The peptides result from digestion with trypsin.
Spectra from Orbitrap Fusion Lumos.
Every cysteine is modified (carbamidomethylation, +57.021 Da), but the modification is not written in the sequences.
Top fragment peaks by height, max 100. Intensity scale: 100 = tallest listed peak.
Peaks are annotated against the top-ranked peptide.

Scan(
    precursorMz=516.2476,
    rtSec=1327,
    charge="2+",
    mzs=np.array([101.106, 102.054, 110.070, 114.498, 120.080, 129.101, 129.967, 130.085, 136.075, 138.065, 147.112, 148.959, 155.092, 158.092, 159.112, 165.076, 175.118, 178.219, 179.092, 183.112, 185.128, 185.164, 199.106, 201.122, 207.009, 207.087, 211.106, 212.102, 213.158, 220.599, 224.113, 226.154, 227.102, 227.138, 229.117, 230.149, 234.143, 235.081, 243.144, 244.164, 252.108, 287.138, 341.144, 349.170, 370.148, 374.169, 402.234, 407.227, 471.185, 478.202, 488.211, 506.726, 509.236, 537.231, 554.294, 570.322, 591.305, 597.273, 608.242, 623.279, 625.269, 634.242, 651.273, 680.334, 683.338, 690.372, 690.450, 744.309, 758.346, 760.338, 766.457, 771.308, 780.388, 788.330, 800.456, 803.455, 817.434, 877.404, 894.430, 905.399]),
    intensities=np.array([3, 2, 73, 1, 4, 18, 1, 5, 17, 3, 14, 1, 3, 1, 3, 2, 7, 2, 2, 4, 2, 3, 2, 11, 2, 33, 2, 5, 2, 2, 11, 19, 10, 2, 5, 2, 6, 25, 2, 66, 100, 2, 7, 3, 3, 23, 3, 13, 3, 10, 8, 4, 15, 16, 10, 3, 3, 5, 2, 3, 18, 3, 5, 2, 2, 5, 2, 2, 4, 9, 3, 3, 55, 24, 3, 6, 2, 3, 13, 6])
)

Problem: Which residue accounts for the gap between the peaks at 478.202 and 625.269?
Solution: Between the peaks lies a gap of 147.067, matching phenylalanine (F), for which the residue mass is 147.068.

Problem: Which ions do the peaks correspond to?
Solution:
  147.112 y_1
  244.164 y_2
  407.227 y_3
  554.294 y_4
  683.338 y_5
  780.388 y_6
  894.430 y_7
  252.108 b_2
  478.202 b_4
  625.269 b_5
  788.330 b_6
  129.101 y_1-H2O
  130.085 y_1-NH3
  226.154 y_2-H2O
  227.138 y_2-NH3
  877.404 y_7-NH3
  235.081 b_2-NH3
  608.242 b_5-NH3
  771.308 b_6-NH3
  224.113 a_2
  597.273 a_5
  760.338 a_6
  199.106 internal PE-CO
  212.102 internal NP
  227.102 internal PE
  341.144 internal NPE
  374.169 internal PEF
  488.211 internal NPEF
  537.231 internal PEFY
  101.106 Imm-K
  102.054 Imm-E
  110.070 Imm-H
  120.080 Imm-F
  136.075 Imm-Y

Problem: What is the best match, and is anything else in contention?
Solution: HNPEFYPK
Reliability: 0.99